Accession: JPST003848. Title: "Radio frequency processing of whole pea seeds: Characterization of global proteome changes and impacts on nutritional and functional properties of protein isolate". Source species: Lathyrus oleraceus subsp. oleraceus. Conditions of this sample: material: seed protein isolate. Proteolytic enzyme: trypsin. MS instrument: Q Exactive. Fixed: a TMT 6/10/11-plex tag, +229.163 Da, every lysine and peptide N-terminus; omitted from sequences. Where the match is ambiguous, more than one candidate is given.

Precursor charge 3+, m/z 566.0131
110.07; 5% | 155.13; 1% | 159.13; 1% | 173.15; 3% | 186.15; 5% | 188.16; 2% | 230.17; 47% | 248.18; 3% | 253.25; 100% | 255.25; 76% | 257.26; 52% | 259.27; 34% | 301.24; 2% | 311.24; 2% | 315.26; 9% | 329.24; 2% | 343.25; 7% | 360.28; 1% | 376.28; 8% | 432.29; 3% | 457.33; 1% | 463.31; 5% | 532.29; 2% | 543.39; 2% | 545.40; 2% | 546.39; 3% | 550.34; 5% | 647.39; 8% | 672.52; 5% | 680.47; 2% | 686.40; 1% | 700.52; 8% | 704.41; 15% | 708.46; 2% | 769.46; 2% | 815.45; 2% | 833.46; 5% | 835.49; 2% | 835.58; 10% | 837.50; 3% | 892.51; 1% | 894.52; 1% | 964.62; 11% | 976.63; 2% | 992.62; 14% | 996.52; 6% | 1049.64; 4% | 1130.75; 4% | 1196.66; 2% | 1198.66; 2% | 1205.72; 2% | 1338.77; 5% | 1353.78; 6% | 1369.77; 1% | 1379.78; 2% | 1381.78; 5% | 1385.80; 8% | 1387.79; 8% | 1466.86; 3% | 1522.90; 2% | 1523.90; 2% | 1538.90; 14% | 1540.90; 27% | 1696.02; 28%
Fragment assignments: intact tag 230.17, a1 315.26, b1 343.25, y1 376.28, b3^2+ 432.29, y2 463.31, y3 550.34, y4 647.39, a2 672.52, y5-H2O 686.40, b2 700.52, y5 704.41, y6-H2O 815.45, y6 833.46, a3 835.58, a4 964.62, b4 992.62, y7 996.52, b5 1049.64, y8 1353.78, p 1696.02
Interpretation: IKYEGPSSK
Posterior probability: 0.99
Mods: only the fixed ones; Chemical formula: C69[13C]12H133N14[15N]3O21; Calculated monoisotopic mass: 1695.0176 Da; Backbone bonds with an ion: 8 of 8; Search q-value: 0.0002; Protein match: Xylose isomerase (KIW84_040385, A0A9D4XA28); Protein positions: 54-62; Species: Pisum sativum; Neutral mass: 1695.017 Da; Residues the ladder does not order: none